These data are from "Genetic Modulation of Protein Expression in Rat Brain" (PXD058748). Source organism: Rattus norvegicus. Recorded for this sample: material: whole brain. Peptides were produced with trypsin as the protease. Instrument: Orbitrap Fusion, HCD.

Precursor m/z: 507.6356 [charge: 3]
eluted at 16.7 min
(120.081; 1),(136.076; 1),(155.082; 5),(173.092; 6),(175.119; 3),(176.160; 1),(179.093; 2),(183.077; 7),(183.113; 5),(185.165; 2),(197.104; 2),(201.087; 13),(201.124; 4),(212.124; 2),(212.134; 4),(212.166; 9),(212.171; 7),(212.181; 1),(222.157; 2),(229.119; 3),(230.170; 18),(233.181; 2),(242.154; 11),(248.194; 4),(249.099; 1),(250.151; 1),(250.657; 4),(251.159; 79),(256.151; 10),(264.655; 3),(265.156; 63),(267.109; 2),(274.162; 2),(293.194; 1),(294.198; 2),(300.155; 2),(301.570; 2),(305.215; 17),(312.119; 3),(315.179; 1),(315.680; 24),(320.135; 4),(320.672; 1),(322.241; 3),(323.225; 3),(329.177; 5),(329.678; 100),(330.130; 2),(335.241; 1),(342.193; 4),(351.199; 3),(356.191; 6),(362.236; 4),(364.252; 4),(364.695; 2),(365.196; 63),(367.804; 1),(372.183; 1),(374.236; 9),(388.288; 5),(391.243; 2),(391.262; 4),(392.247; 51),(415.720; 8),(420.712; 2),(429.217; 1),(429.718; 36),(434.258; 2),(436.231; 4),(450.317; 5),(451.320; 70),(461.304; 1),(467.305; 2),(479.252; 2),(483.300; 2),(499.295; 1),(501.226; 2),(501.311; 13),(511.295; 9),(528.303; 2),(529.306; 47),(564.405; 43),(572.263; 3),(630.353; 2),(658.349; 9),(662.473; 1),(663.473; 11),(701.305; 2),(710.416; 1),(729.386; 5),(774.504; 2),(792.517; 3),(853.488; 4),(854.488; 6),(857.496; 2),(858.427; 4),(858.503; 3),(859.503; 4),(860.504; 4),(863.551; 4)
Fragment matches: 451.320 [y1 +K(+304.21)]; 564.405 [y2 +L]; 663.473 [y3 +V]; 792.517 [y4 +E]; 863.551 [y5 +A]; 392.247 [b1 +(+304.21)-S]; 529.306 [b2 +H]; 265.156 [b2(2+)]; 658.349 [b3 +E]; 329.678 [b3(2+)]; 729.386 [b4 +A]; 365.196 [b4(2+)]; 858.427 [b5 +E]; 429.718 [b5(2+)]; 479.252 [b6(2+) +V]; 774.504 [y4-H2O]; 511.295 [b2-H2O]; 256.151 [b2-H2O(2+)]; 320.672 [b3-H2O(2+)]; 356.191 [b4-H2O(2+)]; 420.712 [b5-H2O(2+)]; 364.252 [a1]; 501.311 [a2]; 630.353 [a3]; 173.092 [internal EA-CO]; 183.077 [internal EA-H2O]; 201.087 [internal EA]; 201.124 [internal EV-CO]; 229.119 [internal EV]; 249.099 [internal HE-H2O]; 267.109 [internal HE]; 300.155 [internal AEV]; 312.119 [internal EAE-H2O]; 330.130 [internal EAE]; 305.215 [cleaved tag]
Plausible peptides:
#1 (+304.21)-SHEAEVLK(+304.21) [confident]
Modified residues: a TMTpro tag on the N-terminus and a TMTpro tag on K8 | Explained intensity: 66% | Cleavages seen: 7 of 7 | Measured neutral mass: 1519.885 Da | Order taken from the database: none